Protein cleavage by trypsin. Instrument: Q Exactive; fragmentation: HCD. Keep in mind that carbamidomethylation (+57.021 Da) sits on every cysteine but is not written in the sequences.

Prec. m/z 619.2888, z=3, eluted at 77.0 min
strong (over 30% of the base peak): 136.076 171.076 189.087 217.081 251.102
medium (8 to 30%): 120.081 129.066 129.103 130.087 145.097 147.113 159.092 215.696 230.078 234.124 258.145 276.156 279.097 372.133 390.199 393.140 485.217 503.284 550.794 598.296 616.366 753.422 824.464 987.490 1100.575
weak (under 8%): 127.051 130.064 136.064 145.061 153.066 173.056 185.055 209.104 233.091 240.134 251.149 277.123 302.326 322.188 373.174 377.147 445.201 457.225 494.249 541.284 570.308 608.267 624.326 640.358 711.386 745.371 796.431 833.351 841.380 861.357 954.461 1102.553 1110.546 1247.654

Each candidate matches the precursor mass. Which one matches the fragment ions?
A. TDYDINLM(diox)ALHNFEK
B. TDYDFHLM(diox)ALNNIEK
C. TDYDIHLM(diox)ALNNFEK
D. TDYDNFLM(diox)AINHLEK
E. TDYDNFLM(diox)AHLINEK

E. A count of matched b and y ions gives 4 for A, 4 for B, 4 for C, 11 for D and 14 for E.

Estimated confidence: fairly high
Annotation:
147.113  y1
276.156  y2
390.199  y3
503.284  y4
616.366  y5
753.422  y6
824.464  y7
987.490  y8
494.249  y8++
1100.575  y9
550.794  y9++
1247.654  y10
624.326  y10++
217.081  b2
129.103  y1-H2O
130.087  y1-NH3
258.145  y2-H2O
373.174  y3-NH3
189.087  a2
209.104  AH internal
230.078  DN internal
251.102  DY-CO internal
251.149  HL internal
277.123  LM(diox) internal
279.097  DY internal
322.188  AHL internal
372.133  M(diox)AH internal
377.147  DNF internal
393.140  YDN internal
485.217  LM(diox)AH internal
120.081  immonium F
136.076  immonium Y